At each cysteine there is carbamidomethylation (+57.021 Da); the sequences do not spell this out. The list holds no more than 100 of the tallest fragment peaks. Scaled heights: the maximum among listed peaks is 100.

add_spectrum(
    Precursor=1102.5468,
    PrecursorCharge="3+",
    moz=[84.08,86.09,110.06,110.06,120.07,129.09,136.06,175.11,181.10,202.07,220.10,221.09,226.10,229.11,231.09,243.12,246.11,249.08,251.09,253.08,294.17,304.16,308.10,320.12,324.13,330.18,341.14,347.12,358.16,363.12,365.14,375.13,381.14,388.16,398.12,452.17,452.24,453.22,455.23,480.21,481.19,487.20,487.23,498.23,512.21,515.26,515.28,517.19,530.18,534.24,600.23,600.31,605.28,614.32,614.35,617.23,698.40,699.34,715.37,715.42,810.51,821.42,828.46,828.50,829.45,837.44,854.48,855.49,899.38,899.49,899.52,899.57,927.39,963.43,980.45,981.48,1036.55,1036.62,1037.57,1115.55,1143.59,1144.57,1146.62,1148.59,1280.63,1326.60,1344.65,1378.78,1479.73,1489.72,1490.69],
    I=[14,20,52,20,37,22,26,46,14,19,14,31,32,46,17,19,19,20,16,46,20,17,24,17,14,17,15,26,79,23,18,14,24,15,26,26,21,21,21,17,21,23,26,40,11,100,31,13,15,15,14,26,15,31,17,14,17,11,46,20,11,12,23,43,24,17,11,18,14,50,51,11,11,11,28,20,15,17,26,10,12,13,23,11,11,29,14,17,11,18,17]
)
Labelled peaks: 614.32 y5 | 715.37 y6 +T | 899.49 y8 +AI | 1036.55 y9 +H | 981.48 y16 2+ | 980.45 b8 | 498.23 y4-NH3 | 963.43 b8-NH3 | 330.18 a3 | 512.21 internal NSYF
Candidate: [Gln->pyro-Glu]-QFVELQHDYNSYFCIVDQHAITVPQDR [0.90]
Theoretical neutral mass: 3304.5248 Da
Precursor mass error: +28.4 ppm
Bond coverage: 6 of 26
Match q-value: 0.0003
Protein: Tryptophan--tRNA ligase (trpS, P21656)
Location: 26-52
Neutral mass: 3304.619 Da
Order not fixed by the main ion series: Q1-D8, Y9-S11, Y12-Q18, A20-I21, V23-R27

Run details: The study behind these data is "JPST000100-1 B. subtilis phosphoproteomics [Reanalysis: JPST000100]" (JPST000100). Species of origin: Bacillus subtilis. Recorded for this sample: extract: phosphopeptide enrichment. Digestion protease: trypsin. The spectra were recorded on TripleTOF 5600.